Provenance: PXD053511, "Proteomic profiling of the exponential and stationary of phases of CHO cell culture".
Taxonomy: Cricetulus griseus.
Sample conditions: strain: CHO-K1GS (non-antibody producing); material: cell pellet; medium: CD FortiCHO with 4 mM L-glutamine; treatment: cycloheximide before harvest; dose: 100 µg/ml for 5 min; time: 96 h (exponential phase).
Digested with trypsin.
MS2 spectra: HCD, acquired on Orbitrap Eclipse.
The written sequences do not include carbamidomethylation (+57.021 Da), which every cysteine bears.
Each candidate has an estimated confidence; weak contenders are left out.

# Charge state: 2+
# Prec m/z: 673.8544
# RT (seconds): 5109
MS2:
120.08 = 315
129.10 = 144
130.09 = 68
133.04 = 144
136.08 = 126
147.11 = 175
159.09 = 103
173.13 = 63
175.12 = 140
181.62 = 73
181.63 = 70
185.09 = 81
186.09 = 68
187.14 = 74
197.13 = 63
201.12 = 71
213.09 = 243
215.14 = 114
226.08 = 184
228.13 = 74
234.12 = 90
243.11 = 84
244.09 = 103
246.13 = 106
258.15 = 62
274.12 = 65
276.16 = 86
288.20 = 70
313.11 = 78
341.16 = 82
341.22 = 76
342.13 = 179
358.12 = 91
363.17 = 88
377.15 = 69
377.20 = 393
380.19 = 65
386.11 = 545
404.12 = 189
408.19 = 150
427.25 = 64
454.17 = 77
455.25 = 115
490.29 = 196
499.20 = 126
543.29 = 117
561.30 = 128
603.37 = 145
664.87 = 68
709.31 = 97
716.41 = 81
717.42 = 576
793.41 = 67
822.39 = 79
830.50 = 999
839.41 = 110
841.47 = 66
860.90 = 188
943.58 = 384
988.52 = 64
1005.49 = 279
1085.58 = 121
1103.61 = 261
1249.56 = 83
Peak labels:
* 129.10 = y1-H2O
* 130.09 = y1-NH3
* 133.04 = C(cam) immonium
* 147.11 = y1
* 187.14 = int. LT-CO
* 197.13 = int. LT-H2O
* 215.14 = int. LT
* 226.08 = b2-H2O
* 228.13 = int. LN
* 244.09 = b2
* 246.13 = int. CI-CO
* 258.15 = y2-H2O
* 274.12 = int. CI
* 276.16 = y2
* 341.22 = int. ILN
* 377.20 = y3
* 386.11 = b3-H2O
* 404.12 = b3
* 490.29 = y4
* 499.20 = b4-H2O
* 603.37 = y5
* 717.42 = y6
* 830.50 = y7
* 839.41 = b7-H2O
* 943.58 = y8
* 1103.61 = y9
Suggested sequence: ENCILNLLTEK
Match confidence: 0.99
Lower-ranked matches: none close
Theoretical neutral mass: 1345.6912 Da | Precursor mass error: +2.3 ppm | Intensity explained: 57% | Bonds covered: 9 of 10 | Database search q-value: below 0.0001 | Precursor neutral mass: 1345.694 Da | Order not shown by the fragments: E1-N2